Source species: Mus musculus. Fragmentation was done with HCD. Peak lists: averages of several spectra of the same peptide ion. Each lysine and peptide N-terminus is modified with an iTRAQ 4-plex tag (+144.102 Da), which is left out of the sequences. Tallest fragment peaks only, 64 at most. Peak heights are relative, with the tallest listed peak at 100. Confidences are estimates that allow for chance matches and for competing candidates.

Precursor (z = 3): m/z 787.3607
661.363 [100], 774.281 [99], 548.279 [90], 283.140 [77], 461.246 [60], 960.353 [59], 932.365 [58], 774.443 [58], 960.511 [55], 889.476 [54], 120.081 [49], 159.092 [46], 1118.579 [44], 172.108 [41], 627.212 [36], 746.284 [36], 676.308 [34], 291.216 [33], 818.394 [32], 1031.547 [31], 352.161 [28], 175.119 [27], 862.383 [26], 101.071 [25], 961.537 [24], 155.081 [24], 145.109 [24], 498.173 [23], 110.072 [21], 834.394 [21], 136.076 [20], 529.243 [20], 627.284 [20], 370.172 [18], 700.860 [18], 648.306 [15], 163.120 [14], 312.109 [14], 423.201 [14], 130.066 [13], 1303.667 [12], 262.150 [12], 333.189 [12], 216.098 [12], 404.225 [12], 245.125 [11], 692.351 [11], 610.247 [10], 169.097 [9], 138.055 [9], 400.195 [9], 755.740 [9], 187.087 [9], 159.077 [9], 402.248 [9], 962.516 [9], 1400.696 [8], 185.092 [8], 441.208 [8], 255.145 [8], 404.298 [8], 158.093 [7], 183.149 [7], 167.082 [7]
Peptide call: S(ph)GEEFWPGQSAADILSGAASR (confidence 0.99)
Modifications: phosphorylation on S1 | Protein match: GDP-fucose protein O-fucosyltransferase 2 (Pofut2, Q8VHI3) | Species: Mus musculus
Annotated peaks:
| m/z | ion |
|---|---|
| 101.071 | Imm-Q |
| 120.081 | Imm-F |
| 145.109 | tag ion |
| 155.081 | internal PG |
| 158.093 | y1-NH3 |
| 159.077 | internal SA |
| 159.092 | Imm-W |
| 175.119 | y1 |
| 216.098 | internal QS |
| 245.125 | y2-NH3 |
| 262.150 | y2 |
| 283.140 | internal PGQ |
| 312.109 | b1 |
| 333.189 | y3 |
| 370.172 | internal PGQS |
| 400.195 | b3-H3PO4 |
| 404.225 | y4 |
| 441.208 | internal PGQSA |
| 461.246 | y5 |
| 498.173 | b3 |
| 529.243 | b4-H3PO4 |
| 548.279 | y6 |
| 627.212 | b4 |
| 661.363 | y7 |
| 676.308 | b5-H3PO4 |
| 692.351 | y15-NH3++ |
| 700.860 | y15++ |
| 746.284 | a5 |
| 774.281 | b5 |
| 774.443 | y8 |
| 862.383 | b6-H3PO4 |
| 889.476 | y9 |
| 932.365 | a6 |
| 960.353 | b6 |
| 960.511 | y10 |
| 1031.547 | y11 |
| 1118.579 | y12 |
| 1303.667 | y14 |
| 1400.696 | y15 |